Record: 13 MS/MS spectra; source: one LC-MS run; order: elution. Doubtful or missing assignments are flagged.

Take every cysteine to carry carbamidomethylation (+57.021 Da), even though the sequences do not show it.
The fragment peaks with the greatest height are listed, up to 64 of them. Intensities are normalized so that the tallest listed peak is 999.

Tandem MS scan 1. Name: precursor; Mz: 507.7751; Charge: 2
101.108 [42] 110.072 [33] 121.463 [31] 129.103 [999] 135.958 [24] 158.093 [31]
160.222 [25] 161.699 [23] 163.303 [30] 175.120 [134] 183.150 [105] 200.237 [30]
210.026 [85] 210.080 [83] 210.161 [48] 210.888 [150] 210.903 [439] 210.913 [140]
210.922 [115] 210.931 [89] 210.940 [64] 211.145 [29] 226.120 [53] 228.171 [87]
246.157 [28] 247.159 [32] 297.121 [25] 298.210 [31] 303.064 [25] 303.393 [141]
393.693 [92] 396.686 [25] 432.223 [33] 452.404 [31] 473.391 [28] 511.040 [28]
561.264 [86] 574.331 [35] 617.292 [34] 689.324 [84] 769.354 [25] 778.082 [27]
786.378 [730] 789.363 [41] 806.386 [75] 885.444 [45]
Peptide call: no peptide assigned

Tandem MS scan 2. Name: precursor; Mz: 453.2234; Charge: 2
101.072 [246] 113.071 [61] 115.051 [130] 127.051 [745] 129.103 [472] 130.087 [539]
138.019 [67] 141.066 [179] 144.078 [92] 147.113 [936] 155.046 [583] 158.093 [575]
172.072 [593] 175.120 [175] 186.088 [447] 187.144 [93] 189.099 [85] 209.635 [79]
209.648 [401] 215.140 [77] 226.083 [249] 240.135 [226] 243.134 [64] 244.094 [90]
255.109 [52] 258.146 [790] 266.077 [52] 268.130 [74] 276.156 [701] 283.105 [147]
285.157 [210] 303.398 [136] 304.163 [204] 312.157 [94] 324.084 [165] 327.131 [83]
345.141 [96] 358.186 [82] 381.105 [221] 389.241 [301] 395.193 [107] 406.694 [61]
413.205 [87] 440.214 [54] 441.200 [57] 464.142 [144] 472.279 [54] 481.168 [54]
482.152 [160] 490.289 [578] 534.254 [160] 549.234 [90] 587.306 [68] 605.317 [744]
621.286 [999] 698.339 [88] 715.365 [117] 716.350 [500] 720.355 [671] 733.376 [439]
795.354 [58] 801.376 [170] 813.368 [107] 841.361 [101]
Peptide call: NAVSTEER - 90%
Assigned peaks:
175.120,y(1)
304.163,y(2)
534.254,y(4)
621.286,y(5)
720.355,y(6)
186.088,b(2)
285.157,b(3)
268.130,b(3)-NH3
158.093,a(2)
240.135,internal-AVS-H2O
258.146,internal-AVS
Likely interfering peptide: GNQDTIEK, charge 2, m/z 452.72; its peaks: y(1) 147.113, b(2) 172.072, y(2) 276.156, y(3) 389.241, y(4) 490.289, y(5) 605.317, y(6) 733.376

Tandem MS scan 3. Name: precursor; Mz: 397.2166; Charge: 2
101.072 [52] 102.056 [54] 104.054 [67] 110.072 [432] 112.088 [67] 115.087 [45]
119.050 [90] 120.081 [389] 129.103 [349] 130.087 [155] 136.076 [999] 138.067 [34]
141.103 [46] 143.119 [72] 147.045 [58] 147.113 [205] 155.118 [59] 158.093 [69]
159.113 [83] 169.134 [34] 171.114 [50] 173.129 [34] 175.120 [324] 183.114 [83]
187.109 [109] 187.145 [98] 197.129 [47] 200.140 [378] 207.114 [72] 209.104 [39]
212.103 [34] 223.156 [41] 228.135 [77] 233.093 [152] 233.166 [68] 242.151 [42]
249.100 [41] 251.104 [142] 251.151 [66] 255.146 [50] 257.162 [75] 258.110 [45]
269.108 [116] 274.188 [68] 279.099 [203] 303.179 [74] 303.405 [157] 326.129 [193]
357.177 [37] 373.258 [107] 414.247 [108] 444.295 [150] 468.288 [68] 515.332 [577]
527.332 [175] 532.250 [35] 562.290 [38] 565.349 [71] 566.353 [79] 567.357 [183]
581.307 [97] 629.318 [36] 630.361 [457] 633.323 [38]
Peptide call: YDAAVVR - 99%
Assigned peaks:
175.120,y(1)
274.188,y(2)
373.258,y(3)
444.295,y(4)
515.332,y(5)
630.361,y(6)
279.099,b(2)
158.093,y(1)-NH3
257.162,y(2)-NH3
251.104,a(2)
242.151,internal-AAV
258.110,internal-DAA
357.177,internal-DAAV
112.088,Imm-R-NH3
136.076,Imm-Y

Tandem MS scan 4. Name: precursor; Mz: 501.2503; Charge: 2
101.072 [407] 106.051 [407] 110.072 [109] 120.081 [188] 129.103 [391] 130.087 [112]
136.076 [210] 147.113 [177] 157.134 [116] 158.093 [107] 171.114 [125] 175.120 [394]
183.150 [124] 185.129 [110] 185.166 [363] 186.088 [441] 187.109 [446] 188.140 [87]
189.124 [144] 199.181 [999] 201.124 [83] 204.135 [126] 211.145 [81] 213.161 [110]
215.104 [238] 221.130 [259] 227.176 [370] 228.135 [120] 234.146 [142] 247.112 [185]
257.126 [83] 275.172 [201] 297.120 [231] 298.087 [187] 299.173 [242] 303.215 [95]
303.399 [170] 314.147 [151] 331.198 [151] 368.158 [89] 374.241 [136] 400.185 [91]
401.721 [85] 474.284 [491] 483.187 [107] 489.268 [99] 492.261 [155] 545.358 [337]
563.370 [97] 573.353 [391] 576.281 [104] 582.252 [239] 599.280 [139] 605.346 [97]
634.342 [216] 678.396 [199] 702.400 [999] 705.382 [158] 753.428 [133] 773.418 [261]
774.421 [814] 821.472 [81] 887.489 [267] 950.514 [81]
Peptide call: QGVDADINGL - 25%
Assigned peaks:
189.124,y(2)
186.088,b(2)
400.185,b(4)
171.114,y(2)-H2O
101.072,a(1)
158.093,a(2)

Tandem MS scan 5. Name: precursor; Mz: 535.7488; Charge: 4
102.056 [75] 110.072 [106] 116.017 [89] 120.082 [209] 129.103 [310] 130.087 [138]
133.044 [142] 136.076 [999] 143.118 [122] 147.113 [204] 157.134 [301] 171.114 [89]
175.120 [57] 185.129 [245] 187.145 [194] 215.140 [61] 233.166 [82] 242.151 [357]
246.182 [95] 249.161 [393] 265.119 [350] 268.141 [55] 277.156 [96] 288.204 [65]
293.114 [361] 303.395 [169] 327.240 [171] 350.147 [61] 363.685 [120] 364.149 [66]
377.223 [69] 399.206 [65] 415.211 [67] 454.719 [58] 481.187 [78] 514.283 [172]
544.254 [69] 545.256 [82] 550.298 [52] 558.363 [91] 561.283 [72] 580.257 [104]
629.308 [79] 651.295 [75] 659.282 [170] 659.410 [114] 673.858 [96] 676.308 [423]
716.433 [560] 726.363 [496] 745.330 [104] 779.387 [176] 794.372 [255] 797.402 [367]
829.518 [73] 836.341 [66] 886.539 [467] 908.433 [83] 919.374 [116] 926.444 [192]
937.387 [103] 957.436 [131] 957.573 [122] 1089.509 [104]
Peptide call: QRFEDCTLYEAPDHMVK via the M+1 peak - 99%
Assigned peaks:
147.113,y(1)
246.182,y(2)
377.223,y(3)
514.283,y(4)
629.308,y(5)
726.363,y(6)
363.685,y(6)^2
797.402,y(7)
399.206,y(7)^2
926.444,y(8)
1089.509,y(9)
545.256,y(9)^2
561.283,b(4)
676.308,b(5)
836.341,b(6)
937.387,b(7)
129.103,y(1)-H2O
130.087,y(1)-NH3
779.387,y(7)-H2O
908.433,y(8)-H2O
454.719,y(8)-H2O^2
268.141,b(2)-NH3
415.211,b(3)-NH3
544.254,b(4)-NH3
659.282,b(5)-NH3
919.374,b(7)-H2O
187.145,internal-TL-CO
215.140,internal-TL
249.161,internal-LY-CO
265.119,internal-YE-CO
277.156,internal-LY
293.114,internal-YE
350.147,internal-PDH
364.149,internal-YEA
481.187,internal-PDHM
580.257,internal-PDHMV
102.056,Imm-E
110.072,Imm-H
120.082,Imm-F
133.044,Imm-C(cam)
136.076,Imm-Y

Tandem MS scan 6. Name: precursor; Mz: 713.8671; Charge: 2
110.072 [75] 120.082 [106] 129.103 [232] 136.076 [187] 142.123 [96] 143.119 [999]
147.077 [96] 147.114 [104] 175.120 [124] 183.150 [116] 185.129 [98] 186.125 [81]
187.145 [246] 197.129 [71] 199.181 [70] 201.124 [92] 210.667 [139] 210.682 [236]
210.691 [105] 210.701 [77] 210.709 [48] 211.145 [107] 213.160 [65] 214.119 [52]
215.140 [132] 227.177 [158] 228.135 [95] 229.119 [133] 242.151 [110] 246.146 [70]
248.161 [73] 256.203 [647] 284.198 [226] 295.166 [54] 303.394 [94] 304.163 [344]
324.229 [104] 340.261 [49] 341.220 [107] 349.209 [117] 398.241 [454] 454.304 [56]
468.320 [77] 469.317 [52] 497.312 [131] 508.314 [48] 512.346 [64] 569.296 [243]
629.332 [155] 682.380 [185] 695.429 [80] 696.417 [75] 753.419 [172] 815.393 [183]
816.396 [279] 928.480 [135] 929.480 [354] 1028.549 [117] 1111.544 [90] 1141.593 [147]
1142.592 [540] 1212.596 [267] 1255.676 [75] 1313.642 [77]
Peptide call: LTTN(-nh3)NFALGYTTK - 35%; else LTTNN(-nh3)FALGYTTK - 35%
Assigned peaks for the first candidate:
147.114,y(1)
248.161,y(2)
349.209,y(3)
569.296,y(5)
682.380,y(6)
753.419,y(7)
1111.544,y(10)
1212.596,y(11)
1313.642,y(12)
215.140,b(2)
129.103,y(1)-H2O
197.129,b(2)-H2O
187.145,a(2)
242.151,internal-ALG
120.082,Imm-F
136.076,Imm-Y

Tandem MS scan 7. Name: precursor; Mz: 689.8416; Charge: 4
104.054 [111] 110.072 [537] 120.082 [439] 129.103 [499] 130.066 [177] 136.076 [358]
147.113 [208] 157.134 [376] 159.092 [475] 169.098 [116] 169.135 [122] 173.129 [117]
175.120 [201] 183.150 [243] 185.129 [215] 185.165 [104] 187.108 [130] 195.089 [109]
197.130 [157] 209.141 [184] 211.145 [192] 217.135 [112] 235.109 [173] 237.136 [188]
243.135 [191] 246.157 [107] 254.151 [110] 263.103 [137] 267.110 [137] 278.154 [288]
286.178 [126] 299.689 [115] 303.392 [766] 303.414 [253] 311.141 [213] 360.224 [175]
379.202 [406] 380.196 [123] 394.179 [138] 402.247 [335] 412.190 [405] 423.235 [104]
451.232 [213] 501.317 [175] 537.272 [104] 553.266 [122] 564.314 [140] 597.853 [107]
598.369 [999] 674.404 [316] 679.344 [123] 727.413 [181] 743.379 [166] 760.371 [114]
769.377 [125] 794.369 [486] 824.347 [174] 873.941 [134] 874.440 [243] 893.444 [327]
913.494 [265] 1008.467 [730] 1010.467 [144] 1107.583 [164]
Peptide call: AIEHIDDVDPLEYHGHWEPVGVAR via the M+2 peak - 99%
Assigned peaks:
175.120,y(1)
246.157,y(2)
402.247,y(4)
501.317,y(5)
598.369,y(6)
299.689,y(6)^2
727.413,y(7)
913.494,y(8)
1107.583,y(10)
873.941,y(15)^2
185.129,b(2)
451.232,b(4)
564.314,b(5)
679.344,b(6)
794.369,b(7)
893.444,b(8)
1008.467,b(9)
553.266,b(10)^2
157.134,a(2)
286.178,a(3)
423.235,a(4)
169.135,internal-PV-CO
183.150,internal-PL-CO
195.089,internal-HG
197.130,internal-PV
211.145,internal-PL
243.135,internal-IE
254.151,internal-PVG
267.110,internal-EH
380.196,internal-IEH
110.072,Imm-H
136.076,Imm-Y
159.092,Imm-W
874.440,y(15)^2+i

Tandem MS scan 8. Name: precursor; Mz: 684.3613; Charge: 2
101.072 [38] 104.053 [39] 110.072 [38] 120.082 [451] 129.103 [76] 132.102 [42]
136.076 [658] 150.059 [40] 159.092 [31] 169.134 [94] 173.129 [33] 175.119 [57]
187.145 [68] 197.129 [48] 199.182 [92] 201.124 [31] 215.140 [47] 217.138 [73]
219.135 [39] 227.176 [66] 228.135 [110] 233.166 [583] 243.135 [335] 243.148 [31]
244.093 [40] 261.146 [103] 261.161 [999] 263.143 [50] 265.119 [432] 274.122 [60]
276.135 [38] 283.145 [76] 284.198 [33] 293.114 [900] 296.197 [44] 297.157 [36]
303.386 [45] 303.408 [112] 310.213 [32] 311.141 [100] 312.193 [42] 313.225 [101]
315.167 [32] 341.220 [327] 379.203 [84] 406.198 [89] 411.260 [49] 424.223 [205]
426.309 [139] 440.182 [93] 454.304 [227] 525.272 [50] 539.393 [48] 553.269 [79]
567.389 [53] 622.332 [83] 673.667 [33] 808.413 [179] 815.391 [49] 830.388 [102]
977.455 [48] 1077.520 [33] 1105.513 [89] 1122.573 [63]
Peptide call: no reliable match

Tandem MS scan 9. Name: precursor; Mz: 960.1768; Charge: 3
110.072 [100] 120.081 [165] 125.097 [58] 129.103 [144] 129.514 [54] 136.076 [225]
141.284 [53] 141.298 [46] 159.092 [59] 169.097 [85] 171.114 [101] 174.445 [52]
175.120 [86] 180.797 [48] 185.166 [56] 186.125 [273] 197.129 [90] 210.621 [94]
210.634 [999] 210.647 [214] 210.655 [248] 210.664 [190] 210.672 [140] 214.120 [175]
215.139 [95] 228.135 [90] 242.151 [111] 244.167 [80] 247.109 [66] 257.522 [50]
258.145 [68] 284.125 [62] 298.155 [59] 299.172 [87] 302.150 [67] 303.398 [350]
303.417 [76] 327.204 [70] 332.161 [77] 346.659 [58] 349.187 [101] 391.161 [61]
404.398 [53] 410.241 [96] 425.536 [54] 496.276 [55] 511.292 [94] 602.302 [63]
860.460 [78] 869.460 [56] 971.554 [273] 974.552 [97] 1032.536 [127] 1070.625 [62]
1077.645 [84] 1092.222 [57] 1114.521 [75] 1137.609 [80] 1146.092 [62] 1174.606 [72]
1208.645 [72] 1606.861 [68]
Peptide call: AGLTSVGLNPAYQGPEIAYCLNKVNVK via the M+2 peak - 90%
Assigned peaks:
974.552,y(8)
1137.609,y(9)
1208.645,y(10)
1032.536,y(18)^2
1146.092,y(20)^2
1174.606,y(21)^2
242.151,b(3)
129.103,y(1)-H2O
511.292,b(6)-H2O
136.076,Imm-Y

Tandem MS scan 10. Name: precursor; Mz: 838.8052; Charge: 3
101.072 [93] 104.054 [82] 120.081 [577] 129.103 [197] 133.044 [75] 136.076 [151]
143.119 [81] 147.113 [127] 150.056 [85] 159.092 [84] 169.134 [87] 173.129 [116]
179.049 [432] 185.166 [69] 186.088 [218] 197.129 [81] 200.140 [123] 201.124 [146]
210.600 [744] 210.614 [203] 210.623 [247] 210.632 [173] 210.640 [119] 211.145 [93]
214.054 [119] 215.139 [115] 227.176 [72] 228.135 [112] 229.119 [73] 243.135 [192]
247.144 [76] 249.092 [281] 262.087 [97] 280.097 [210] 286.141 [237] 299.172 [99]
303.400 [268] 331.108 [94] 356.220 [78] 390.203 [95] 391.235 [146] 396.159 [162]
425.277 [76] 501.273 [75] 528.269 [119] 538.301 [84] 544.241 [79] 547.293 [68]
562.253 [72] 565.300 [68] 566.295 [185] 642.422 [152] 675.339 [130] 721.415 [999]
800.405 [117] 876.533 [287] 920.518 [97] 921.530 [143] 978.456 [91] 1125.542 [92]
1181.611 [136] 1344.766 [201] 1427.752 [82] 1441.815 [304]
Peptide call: GDILEFLGQVPPGTNVPHPTLLAK via the M+1 peak - 85%
Assigned peaks:
147.113,y(1)
642.422,y(6)
876.533,y(8)
1344.766,y(13)
1441.815,y(14)
721.415,y(14)^2
286.141,b(3)
528.269,b(5)
675.339,b(6)
129.103,y(1)-H2O
200.140,y(2)-H2O
201.124,y(2)-NH3
299.172,internal-LGQ
356.220,internal-ILE
390.203,internal-LEF
425.277,internal-PTLL
566.295,internal-PPGTNV
101.072,Imm-Q
120.081,Imm-F

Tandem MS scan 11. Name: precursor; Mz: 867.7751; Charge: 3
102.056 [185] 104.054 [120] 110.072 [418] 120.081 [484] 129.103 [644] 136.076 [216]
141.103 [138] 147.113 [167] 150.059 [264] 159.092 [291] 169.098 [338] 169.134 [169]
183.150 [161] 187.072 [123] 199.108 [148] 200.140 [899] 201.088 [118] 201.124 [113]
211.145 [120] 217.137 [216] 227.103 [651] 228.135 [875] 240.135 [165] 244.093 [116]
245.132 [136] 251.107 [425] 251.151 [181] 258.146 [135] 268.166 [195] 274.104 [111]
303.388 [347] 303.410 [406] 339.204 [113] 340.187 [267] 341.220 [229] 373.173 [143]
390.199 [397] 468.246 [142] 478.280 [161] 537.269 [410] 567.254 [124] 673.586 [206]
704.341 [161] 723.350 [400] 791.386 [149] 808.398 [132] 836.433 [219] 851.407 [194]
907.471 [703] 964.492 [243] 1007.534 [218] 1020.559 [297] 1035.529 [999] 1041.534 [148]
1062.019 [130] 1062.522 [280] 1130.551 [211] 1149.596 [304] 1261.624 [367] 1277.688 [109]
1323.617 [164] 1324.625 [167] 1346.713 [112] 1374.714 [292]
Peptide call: NIIHGSDAVESAEKEIALWFNEK via the M+1 peak - 99%
Assigned peaks:
147.113,y(1)
390.199,y(3)
537.269,y(4)
723.350,y(5)
836.433,y(6)
1020.559,y(8)
1149.596,y(9)
1277.688,y(10)
1062.019,y(19)^2
1130.551,y(20)^2
228.135,b(2)
341.220,b(3)
478.280,b(4)
808.398,b(8)
907.471,b(9)
1323.617,b(13)
129.103,y(1)-H2O
258.146,y(2)-H2O
373.173,y(3)-NH3
200.140,a(2)
187.072,internal-DA
201.088,internal-AE
244.093,internal-NE
251.151,internal-IH
274.104,internal-SDA
102.056,Imm-E
110.072,Imm-H
120.081,Imm-F
159.092,Imm-W
1062.522,y(19)^2+i
1324.625,b(13)+i

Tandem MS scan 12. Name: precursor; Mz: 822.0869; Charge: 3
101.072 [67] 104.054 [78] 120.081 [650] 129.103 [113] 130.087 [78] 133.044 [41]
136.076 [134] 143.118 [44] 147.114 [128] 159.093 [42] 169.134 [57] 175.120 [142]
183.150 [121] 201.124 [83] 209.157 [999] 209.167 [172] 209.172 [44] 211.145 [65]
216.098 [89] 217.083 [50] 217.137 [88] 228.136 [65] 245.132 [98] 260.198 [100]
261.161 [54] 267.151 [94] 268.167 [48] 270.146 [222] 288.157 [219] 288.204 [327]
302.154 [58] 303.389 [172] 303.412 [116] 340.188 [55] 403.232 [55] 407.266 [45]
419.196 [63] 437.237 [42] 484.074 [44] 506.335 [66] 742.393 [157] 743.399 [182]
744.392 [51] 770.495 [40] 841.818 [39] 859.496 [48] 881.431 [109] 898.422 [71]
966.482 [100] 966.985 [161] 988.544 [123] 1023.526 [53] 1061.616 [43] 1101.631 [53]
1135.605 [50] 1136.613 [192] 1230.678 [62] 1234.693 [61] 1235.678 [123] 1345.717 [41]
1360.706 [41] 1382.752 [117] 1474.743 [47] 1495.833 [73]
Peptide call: SSIMLGLGETDEEIENTLKDLR via the M+1 peak - 99%
Assigned peaks:
175.120,y(1)
288.204,y(2)
403.232,y(3)
859.496,y(7)
988.544,y(8)
1101.631,y(9)
1230.678,y(10)
1474.743,y(12)
881.431,y(15)^2
966.482,y(17)^2
288.157,b(3)
419.196,b(4)
270.146,b(3)-H2O
228.136,internal-GLG
302.154,internal-MLG
104.054,Imm-M
966.985,y(17)^2+i

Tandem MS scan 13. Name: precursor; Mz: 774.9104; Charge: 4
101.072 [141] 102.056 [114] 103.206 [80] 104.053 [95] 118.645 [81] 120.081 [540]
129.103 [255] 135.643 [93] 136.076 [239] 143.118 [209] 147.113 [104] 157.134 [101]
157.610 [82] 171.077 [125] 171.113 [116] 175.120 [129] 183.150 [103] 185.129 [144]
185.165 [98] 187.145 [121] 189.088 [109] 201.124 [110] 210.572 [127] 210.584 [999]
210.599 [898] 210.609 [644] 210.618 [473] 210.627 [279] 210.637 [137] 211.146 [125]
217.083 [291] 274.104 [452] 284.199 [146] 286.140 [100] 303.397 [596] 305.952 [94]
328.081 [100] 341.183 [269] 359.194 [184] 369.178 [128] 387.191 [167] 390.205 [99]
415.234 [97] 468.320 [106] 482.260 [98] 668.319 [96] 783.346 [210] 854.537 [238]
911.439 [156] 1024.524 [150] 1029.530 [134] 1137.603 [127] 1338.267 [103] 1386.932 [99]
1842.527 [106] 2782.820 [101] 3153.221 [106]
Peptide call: TDGLLSGPQVAHNVAQLEQLLKDIYCGR via the M+1 peak - 75%; else TDGLLSGPQVAHN(deam)VAQLEQLLKDIYCGR - 10%
Assigned peaks for the first candidate:
175.120,y(1)
668.319,y(5)
783.346,y(6)
911.439,y(7)
1024.524,y(8)
1137.603,y(9)
217.083,b(2)
274.104,b(3)
387.191,b(4)
369.178,b(4)-H2O
482.260,b(5)-H2O
189.088,a(2)
359.194,a(4)
284.199,internal-GLL
286.140,internal-DGL
101.072,Imm-Q
102.056,Imm-E
136.076,Imm-Y

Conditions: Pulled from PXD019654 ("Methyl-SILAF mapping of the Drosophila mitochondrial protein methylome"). The sample derives from Drosophila melanogaster. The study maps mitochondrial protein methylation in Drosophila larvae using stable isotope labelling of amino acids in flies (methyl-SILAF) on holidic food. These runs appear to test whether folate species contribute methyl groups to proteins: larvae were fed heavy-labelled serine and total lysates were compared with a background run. Proteolysis: trypsin. Peptide fragmentation: HCD.